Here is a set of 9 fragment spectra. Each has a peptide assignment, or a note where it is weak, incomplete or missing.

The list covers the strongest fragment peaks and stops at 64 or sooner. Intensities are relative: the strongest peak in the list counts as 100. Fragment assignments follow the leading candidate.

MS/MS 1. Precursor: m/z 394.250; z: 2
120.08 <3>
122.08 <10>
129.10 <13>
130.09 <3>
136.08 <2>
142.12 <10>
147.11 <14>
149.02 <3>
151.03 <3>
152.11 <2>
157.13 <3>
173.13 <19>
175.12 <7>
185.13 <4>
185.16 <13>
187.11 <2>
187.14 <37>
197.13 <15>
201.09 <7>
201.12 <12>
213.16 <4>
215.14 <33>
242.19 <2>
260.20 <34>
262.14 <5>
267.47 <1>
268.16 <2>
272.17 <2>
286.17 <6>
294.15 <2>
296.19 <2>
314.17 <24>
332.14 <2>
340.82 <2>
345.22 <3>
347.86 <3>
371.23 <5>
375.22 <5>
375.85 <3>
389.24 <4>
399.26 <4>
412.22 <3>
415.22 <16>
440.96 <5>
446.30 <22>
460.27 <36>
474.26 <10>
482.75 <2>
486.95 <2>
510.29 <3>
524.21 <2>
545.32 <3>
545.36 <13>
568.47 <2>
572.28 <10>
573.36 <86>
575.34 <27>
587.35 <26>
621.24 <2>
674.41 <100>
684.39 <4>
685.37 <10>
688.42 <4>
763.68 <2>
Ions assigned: y1 (147.11), y2 (260.20), y3 (389.24), y4 (460.27), y5 (573.36), y6 (674.41), b2 (215.14), b4 (399.26), y1-18 (129.10), y1-17 (130.09), y2-18 (242.19), y3-18 (371.23), b2-18 (197.13), b5-18 (510.29), a2 (187.14), int IA-28 (157.13), int IA (185.13), int AE (201.09), int TIA-18 (268.16), int TIA (286.17), int IAE (314.17), int TIAE (415.22)
Matches: {"ITIAEIK": "98%"}

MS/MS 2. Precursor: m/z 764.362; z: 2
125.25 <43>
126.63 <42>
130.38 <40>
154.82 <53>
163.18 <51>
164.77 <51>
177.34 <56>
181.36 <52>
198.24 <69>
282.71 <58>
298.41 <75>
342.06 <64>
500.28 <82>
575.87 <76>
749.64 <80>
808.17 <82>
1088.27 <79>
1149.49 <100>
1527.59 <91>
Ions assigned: none
Matches: not identified

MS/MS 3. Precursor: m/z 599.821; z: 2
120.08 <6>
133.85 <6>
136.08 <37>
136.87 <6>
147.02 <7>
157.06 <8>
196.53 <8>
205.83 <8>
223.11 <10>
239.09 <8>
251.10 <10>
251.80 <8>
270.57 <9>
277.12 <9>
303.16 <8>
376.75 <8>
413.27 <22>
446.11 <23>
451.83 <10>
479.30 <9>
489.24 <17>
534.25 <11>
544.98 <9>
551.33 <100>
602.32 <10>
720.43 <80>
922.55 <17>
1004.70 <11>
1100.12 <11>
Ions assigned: y6 (720.43), b2 (251.10), a2 (223.11), int LDPY (489.24), imm Y (136.08)
Matches: {"YSLDPYLISK": "50%"}

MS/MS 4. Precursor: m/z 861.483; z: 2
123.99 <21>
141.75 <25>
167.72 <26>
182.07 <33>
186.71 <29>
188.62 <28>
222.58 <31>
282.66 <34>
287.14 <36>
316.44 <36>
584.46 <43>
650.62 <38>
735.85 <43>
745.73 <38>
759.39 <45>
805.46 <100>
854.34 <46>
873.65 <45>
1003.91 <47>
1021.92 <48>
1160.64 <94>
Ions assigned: y7 (805.46), y10 (1160.64)
Matches: {"FLSTLQNIPSVSLFR": "60%"}

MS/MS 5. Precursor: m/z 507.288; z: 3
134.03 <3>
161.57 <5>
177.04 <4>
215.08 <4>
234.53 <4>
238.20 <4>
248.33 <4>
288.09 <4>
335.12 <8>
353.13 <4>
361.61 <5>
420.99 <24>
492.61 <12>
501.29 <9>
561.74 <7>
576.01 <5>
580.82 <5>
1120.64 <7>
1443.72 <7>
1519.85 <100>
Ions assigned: none
Matches: unassigned

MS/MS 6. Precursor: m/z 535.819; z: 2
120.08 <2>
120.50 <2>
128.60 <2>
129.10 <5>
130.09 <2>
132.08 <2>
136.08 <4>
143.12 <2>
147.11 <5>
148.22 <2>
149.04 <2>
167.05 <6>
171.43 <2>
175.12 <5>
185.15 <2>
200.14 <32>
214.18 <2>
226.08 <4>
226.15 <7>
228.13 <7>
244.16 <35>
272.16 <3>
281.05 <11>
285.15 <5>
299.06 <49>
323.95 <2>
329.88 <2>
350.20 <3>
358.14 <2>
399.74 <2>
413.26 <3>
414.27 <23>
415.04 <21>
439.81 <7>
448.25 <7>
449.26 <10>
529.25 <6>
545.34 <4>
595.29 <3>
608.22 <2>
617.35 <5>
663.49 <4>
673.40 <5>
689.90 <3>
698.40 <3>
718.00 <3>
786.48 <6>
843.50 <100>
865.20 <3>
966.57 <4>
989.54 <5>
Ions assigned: y1 (175.12), y5 (545.34), y6 (673.40), y7 (786.48), y8 (843.50), b2 (228.13), b3 (285.15), a2 (200.14), int LSA (272.16)
Matches: {"NIGLQLSAVR": "65%"}

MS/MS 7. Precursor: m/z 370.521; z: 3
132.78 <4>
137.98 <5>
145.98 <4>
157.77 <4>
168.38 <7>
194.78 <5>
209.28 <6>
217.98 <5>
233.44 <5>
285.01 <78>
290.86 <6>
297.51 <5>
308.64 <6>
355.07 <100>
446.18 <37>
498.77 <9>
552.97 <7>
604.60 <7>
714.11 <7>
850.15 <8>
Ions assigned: none
Matches: unknown

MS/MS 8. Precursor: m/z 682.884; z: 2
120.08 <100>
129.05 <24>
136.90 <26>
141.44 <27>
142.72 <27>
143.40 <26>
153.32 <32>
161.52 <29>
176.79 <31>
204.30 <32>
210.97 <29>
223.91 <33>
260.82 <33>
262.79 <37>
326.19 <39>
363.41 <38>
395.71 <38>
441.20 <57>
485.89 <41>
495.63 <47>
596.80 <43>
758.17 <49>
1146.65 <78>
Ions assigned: y10 (1146.65), imm F (120.08)
Matches: {"FASSMNQLLLLK": "60%"}

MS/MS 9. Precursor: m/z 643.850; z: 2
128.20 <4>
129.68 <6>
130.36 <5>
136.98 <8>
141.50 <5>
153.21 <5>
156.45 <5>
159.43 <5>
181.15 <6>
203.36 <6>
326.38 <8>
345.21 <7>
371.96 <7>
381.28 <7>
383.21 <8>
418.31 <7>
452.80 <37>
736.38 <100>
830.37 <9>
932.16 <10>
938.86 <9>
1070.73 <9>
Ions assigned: none
Matches: no reliable match

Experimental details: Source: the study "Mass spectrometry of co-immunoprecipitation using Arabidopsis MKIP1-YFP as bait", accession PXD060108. Organism(s): Arabidopsis thaliana. Co-immunoprecipitation with anti-YFP beads coupled to shotgun proteomics was used to identify proteins bound to the plastid protein MKIP1 in Arabidopsis lines expressing MKIP1-YFP, with untransformed wild-type (Col-0) plants as controls. Three independent experiments with multiple replicate plants were analysed separately. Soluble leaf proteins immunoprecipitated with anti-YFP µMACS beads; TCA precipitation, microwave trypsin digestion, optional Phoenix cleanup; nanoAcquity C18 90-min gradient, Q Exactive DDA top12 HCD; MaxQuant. Enzyme: trypsin. Mass spectrometer: Q Exactive. Processing: isotope clusters collapsed and converted to charge 1; other peaks left as measured.